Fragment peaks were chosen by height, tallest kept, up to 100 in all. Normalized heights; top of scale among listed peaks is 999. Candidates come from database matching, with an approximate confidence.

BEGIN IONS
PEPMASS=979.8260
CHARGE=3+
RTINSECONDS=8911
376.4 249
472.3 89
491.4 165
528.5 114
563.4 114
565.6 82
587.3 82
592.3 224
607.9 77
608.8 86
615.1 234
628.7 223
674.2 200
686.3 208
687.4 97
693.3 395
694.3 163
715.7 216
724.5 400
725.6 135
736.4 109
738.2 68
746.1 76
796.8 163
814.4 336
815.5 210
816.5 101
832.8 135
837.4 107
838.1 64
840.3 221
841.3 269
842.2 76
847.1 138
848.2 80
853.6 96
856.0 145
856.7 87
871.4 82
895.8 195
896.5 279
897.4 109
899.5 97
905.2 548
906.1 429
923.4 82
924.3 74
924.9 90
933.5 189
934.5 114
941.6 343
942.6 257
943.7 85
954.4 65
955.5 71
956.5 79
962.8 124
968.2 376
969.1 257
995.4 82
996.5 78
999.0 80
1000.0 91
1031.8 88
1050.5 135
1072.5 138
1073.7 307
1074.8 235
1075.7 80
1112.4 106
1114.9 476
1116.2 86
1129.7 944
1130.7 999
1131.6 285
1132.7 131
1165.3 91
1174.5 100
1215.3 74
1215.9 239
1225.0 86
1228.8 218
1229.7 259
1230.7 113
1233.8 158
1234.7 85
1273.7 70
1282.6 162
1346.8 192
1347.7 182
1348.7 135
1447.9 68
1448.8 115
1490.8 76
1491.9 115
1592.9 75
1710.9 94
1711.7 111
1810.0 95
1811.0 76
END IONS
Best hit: (tmt)-IEDVQGTTC(cam)LTN(deam)FVGMTFTTDK(tmt)
Reliability: very likely, 90%
Mods: a TMT 6/10/11-plex tag on the N-terminus, carbamidomethylation on C9, deamidation on N12 and a TMT 6/10/11-plex tag on K22
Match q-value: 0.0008
Order taken from the database: I1-E2, C9-L10, N12-F13
Identified fragments: 376.4 is y1 | 491.4 is y2 | 592.3 is y3 | 693.3 is y4 | 840.3 is y5 | 941.6 is y6 | 1072.5 is y7 | 1129.7 is y8 | 565.6 is y8 2+ | 1228.8 is y9 | 615.1 is y9 2+ | 1490.8 is y11 | 746.1 is y11 2+ | 796.8 is y12 2+ | 472.3 is b2 | 587.3 is b3 | 686.3 is b4 | 814.4 is b5 | 871.4 is b6 | 1073.7 is b8 | 1346.8 is b10 | 1447.9 is b11 | 724.5 is b11 2+ | 905.2 is b14 2+ | 999.0 is b16 2+ | 954.4 is b7-H2O | 955.5 is b7-NH3 | 1215.3 is b20-H2O 2+ | 1233.8 is y20 2+ or b9 | 687.4 is b4 iso1 | 694.3 is y4 iso1 | 815.5 is b5 iso1 | 942.6 is y6 iso1 | 1074.8 is b8 iso1 | 1347.7 is b10 iso1

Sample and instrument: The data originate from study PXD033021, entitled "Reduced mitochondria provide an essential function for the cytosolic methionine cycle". Organism of origin: Paratrimastix pyriformis. Conditions of this sample: material: cells; tmt channels: differential centrifugation subcellular fractions (LOPIT). Digestion protease: trypsin. Instrument: Orbitrap Fusion; fragmentation: CID. Fragment tolerance: 0.5 m/z.